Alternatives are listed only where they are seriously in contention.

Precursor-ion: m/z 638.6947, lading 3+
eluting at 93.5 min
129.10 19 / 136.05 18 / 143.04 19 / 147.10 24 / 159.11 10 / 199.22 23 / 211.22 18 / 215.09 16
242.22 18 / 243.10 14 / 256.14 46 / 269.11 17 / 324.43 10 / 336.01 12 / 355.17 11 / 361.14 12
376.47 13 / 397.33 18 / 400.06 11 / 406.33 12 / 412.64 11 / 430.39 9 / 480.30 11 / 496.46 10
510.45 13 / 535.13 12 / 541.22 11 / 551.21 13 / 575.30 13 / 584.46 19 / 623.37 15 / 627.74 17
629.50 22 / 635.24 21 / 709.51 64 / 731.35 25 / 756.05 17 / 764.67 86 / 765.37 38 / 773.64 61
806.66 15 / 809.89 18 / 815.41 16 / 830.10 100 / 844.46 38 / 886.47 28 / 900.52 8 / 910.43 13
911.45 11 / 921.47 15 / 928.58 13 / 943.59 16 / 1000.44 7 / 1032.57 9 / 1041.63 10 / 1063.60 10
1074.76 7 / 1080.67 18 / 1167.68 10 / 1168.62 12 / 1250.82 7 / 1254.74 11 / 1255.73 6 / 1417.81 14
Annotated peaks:
- 830.10: y14^2
- 764.67: y13-H2O^2
- 709.51: y12^2
- 773.64: y13^2
- 256.14: b3
- 844.46: y7
- 886.47: y15^2
- 731.35: y6
- 147.10: y1
- 129.10: y1-H2O
- 143.04: b2
- 584.46: y10^2
- 136.05: imm Y
- 1080.67: y9
- 242.22: y2-H2O
- 627.74: y11^2
- 943.59: y8
- 1417.81: y12
- 575.30: y10-H2O^2
- 361.14: y3
- 480.30: b5-NH3
- 541.22: y9^2
- 1254.74: y11
- 1167.68: y10
- 1063.60: y9-NH3
- 1255.73: y11 M+1
Ranked matches: {"AALLQYSSHVIIEQTLK": "very high"}
Mass error: +0.0 ppm
Intensity explained: 58%
Bond coverage: 12 of 16
Protein: Collagen alpha-1(XXVIII) chain (col28a2a, F1QAB3)
Organism: Danio rerio
Order not fixed by the main ion series: I12-Q14, T15-L16

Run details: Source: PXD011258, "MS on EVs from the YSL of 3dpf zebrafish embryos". The analysed material came from Danio rerio. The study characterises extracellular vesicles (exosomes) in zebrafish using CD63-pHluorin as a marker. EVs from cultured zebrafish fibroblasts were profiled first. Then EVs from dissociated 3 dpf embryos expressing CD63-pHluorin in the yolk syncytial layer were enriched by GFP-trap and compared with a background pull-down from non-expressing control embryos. Recorded for this sample: material: extracellular vesicles. Enzyme used for proteolysis: trypsin. MS instrument: LTQ Orbitrap | fragmentation: HCD. Expect fragment mass errors of up to 0.5 m/z.